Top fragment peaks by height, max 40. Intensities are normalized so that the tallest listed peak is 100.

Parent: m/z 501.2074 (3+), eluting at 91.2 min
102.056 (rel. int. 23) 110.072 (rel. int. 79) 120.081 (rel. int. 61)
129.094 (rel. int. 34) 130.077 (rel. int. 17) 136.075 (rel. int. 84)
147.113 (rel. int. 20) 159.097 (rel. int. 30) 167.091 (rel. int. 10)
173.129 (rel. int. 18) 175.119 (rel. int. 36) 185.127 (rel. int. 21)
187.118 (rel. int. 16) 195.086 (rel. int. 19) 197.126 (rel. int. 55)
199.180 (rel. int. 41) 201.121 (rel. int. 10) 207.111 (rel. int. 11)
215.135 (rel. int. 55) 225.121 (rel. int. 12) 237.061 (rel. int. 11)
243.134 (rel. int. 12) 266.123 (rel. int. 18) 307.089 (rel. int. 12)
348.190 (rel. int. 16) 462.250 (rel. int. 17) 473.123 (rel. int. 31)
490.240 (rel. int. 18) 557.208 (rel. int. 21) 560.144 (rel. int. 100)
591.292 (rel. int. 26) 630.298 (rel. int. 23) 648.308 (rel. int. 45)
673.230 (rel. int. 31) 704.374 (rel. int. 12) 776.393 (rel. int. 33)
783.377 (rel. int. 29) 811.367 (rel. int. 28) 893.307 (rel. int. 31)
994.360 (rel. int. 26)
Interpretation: ELAGHTGYLSC(+45.99)C(+45.99)R
Posterior probability: 0.99
Mods: methylthio (MMTS) blocking on C11 and methylthio (MMTS) blocking on C12; Elemental formula: C60H96N18O19S4; Monoisotopic mass: 1500.5982 Da; Mass error: +1.4 ppm; Backbone bonds with an ion: 7 of 12; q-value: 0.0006; Residues the ladder does not order: E1-L2, A3-H5, G7-Y8
Labelled peaks: y1 at 175.119 | y3^2 at 237.061 | y4 at 560.144 | y5 at 673.230 | y7 at 893.307 | y8 at 994.360 | b2 at 243.134 | y2-NH3 at 307.089 | y9-H2O^2 at 557.208 | b2-H2O at 225.121 | b5-H2O at 490.240 | b6-H2O at 591.292 | b7-H2O at 648.308 | b8-H2O at 811.367 | a1 at 102.056 | internal LA at 185.127 | internal GH at 195.086 | internal AGH at 266.123 | immonium H at 110.072 | immonium Y at 136.075

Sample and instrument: This sample is of Gallus gallus origin. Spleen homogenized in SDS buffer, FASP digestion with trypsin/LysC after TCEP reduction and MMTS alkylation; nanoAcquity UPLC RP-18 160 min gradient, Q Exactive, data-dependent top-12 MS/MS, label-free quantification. Experimental condition: strain: specific-pathogen-free White Leghorn; material: spleen; time: 4 days post-infection. The protease here was trypsin. Measurements were performed with Q Exactive as the instrument.